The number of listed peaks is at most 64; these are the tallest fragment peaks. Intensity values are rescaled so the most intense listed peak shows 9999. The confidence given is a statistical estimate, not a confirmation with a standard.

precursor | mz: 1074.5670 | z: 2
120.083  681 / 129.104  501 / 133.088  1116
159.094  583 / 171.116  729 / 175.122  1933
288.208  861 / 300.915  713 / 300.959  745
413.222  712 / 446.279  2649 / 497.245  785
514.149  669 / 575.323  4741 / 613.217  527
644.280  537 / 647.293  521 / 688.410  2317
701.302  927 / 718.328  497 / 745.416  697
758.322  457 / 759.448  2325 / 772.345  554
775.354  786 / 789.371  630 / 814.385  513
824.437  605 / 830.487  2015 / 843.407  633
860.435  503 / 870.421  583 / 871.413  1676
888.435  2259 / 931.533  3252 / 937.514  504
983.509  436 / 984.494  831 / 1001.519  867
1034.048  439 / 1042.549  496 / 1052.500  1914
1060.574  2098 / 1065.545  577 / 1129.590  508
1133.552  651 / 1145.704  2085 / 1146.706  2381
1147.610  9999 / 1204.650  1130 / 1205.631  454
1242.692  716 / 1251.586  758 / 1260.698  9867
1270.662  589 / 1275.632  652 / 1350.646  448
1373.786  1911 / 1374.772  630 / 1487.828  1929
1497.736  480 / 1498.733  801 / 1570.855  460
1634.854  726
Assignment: VAAGNTM[Oxidation]NIISETAAIEGTIR
Chance of being right: 0.99
Mass error: +14.1 ppm
Intensity explained: 69%
Bonds covered: 16 of 20
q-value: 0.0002
Order taken from the database: V1-A2, A3-N5, G18-T19
Peak labels: 171.12 b2; 175.12 y1; 288.21 y2; 413.22 b5; 446.28 y4; 497.25 b6-NH3; 575.32 y5; 644.28 b7-NH3; 688.41 y6; 758.32 b8-NH3; 759.45 y7; 775.35 b8; 824.44 b9-CH4SO; 830.49 y8; 870.42 b9-H2O; 871.41 b9-NH3; 888.44 b9; 931.53 y9; 983.51 b10-H2O; 984.49 b10-NH3; 1001.52 b10; 1060.57 y10; 1129.59 y11-H2O; 1147.61 y11; 1242.69 y12-H2O; 1260.70 y12; 1373.79 y13; 1487.83 y14; 1634.85 y15

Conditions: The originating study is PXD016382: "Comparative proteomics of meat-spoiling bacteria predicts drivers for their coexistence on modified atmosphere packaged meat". Recorded for this sample: material: bacterial cells; medium: meat simulation medium; time: exponential growth phase. Protease: trypsin. The spectra come from Q Exactive HF-X, and fragmentation was by HCD.